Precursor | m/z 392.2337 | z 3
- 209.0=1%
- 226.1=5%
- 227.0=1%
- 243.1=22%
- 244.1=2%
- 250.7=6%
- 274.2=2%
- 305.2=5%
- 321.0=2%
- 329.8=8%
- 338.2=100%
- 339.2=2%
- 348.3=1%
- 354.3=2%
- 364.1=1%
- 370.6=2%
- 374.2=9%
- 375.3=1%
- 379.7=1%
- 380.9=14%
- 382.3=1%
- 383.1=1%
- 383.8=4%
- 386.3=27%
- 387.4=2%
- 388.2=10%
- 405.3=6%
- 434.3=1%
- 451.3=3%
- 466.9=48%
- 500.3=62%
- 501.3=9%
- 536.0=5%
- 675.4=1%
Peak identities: {"y4": 500.3, "y4^2": 250.7, "y5^2 +K[TMTpro]": 466.9, "b2 +NQ": 243.1, "b3^2 +K[TMTpro]": 338.2, "b5^2 +PE": 451.3, "b2-17": 226.1, "y4 iso1": 501.3}
Candidates:
  NQK[TMTpro]PEVR (very strong, 99%)
Monoisotopic mass: 1173.6791 Da
Precursor mass error: +0.2 ppm
Explained intensity: 69%
Bonds covered: 3 of 6
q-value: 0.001
Protein: Large ribosomal subunit protein eL24 (RPL24, P83731)
Protein positions: 95-101
Species: Homo sapiens
Neutral mass: 1173.679 Da

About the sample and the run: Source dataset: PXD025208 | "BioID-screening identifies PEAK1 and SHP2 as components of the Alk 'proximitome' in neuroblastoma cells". Species sampled: Homo sapiens. Conditions of this sample: strain: neuroblastoma cell line expressing inducible ALK-BirA*; material: cells; extract: streptavidin pull-down of biotinylated proteins. Proteolysis: trypsin. Recorded with CID fragmentation (instrument: Orbitrap Fusion Lumos). Fragment m/z values are accurate only to about 0.5.